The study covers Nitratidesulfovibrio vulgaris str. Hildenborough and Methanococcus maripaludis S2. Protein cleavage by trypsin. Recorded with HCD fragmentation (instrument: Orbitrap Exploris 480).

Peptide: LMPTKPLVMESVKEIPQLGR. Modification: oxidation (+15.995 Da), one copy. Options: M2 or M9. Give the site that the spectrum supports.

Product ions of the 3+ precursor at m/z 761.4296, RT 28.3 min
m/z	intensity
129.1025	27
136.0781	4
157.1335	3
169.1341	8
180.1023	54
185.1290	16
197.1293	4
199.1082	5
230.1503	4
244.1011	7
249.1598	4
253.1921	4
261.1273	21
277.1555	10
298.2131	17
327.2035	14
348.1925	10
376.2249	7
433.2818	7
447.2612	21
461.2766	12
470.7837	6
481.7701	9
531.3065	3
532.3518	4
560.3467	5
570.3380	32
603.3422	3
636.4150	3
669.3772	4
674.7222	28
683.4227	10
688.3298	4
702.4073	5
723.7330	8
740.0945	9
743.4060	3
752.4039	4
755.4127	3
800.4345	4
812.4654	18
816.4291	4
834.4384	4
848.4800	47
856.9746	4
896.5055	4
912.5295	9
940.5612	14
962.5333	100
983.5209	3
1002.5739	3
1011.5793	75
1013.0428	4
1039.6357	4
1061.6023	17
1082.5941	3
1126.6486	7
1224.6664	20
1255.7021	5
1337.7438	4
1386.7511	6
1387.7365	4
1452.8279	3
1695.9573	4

With the modification at M2, the peptide reads LM[Oxidation]PTKPLVMESVKEIPQLGR. What is seen for b2 at 261.1273, y15++ at 848.4800 and y18++ at 1011.5793 fits M2 and does not fit M9.

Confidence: almost certain
Assignments: 570.34 = y5 | 683.42 = y6 | 812.47 = y7 | 940.56 = y8 | 470.78 = y8++ | 1039.64 = y9 | 1255.70 = y11 | 1386.75 = y12 | 743.41 = y13++ | 1695.96 = y15 | 848.48 = y15++ | 912.53 = y16++ | 1011.58 = y18++ | 674.72 = y18+++ | 723.73 = y19+++ | 261.13 = b2 | 800.43 = b14++ | 856.97 = b15++ | 277.16 = y5-NH3++ | 1002.57 = y18-H2O++ | 197.13 = b2-CH4SO | 896.51 = b16-H2O++ | 740.09 = precursor-CH4SO+++ | 327.20 = int(PTK) | 636.42 = int(PTKPLV)
Likely co-fragmented peptide: IAIYVPYVEQAKK/2 at m/z 761.43, with 185.13 = b2 | 298.21 = b3 | 461.28 = b4 | 560.35 = b5 | 962.53 = y8 | 1061.60 = y9 | 1224.67 = y10 | 1337.74 = y11